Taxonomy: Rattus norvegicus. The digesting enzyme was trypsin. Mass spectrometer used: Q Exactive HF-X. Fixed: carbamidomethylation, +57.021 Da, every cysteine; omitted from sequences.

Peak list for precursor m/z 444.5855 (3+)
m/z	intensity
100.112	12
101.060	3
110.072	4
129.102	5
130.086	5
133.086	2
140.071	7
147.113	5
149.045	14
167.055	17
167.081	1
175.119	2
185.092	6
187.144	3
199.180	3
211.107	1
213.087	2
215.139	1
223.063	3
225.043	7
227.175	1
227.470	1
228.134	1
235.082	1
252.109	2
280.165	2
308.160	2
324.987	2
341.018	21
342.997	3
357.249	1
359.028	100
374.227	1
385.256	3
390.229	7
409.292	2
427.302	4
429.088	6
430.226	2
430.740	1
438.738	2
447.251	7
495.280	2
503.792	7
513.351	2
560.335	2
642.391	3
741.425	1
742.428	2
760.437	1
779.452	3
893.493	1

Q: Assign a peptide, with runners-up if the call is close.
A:
1) [Gln->pyro-Glu]-QTLLNHERPIK: confident

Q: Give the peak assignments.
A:
m/z 447.251: y7^2+
m/z 503.792: y8^2+
m/z 390.229: y6^2+
m/z 185.092: a2
m/z 129.102: y1-18
m/z 147.113: y1
m/z 130.086: y1-17
m/z 110.072: Imm-H
m/z 642.391: y5
m/z 779.452: y6
m/z 438.738: y7-17^2+
m/z 495.280: y8-17^2+
m/z 560.335: y9^2+
m/z 213.087: b2
m/z 513.351: y4
m/z 308.160: b3-18
m/z 357.249: y3
m/z 893.493: y7

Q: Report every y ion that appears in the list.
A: y1, y3, y4, y5, y6, y7, y8 and y9.